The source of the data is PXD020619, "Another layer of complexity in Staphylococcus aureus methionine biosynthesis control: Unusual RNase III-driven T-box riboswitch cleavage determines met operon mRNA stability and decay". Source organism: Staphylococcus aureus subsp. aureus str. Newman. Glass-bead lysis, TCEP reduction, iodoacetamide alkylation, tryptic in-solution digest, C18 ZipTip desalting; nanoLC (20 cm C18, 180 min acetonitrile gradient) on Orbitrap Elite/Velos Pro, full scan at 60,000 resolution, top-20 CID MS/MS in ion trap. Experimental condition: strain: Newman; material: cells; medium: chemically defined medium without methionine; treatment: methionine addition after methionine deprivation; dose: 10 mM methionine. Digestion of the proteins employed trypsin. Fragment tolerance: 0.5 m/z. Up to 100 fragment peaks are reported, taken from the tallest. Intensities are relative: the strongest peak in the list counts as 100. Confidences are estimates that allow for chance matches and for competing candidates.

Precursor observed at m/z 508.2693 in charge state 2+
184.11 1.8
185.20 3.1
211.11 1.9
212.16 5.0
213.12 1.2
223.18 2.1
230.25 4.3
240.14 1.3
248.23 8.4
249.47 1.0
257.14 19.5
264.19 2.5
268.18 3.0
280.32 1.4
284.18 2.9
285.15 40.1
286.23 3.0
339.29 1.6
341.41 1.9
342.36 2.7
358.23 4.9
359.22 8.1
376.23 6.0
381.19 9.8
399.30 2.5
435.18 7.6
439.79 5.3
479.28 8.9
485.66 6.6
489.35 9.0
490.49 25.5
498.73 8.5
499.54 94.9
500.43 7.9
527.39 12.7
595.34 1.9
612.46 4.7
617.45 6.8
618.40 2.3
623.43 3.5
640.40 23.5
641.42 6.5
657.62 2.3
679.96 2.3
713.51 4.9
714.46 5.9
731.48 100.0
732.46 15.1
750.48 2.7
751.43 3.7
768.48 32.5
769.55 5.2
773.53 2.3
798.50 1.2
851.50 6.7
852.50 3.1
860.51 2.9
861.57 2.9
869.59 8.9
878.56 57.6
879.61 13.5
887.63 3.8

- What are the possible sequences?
  HFNQIQTK (0.99)

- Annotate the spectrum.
    731.48 y6
  499.54 prec-H2O 2+
  878.56 y7
  285.15 b2
  768.48 b6
  640.40 b5
  257.14 a2
  732.46 y6 iso1
  879.61 y7 iso1
  527.39 b4
  381.19 b3-H2O
  489.35 y4
  869.59 b7
  248.23 y2
  359.22 y3-NH3
  617.45 y5
  851.50 b7-H2O
  641.42 b5 iso1
  376.23 y3
  714.46 y6-NH3
  439.79 y7 2+
  769.55 b6 iso1
  713.51 y6-H2O
  230.25 y2-H2O
  751.43 b6-NH3
  623.43 b5-NH3
  861.57 y7-NH3
  860.51 y7-H2O
  750.48 b6-H2O
  399.30 b3
  618.40 y5 iso1

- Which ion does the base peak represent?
  That peak, m/z 731.48, is y6: the last 6 residues (NQIQTK), charge 1+.

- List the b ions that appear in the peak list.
  b2, b3, b4, b5, b6 and b7.

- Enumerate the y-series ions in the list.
  y2, y3, y4, y5, y6 and y7.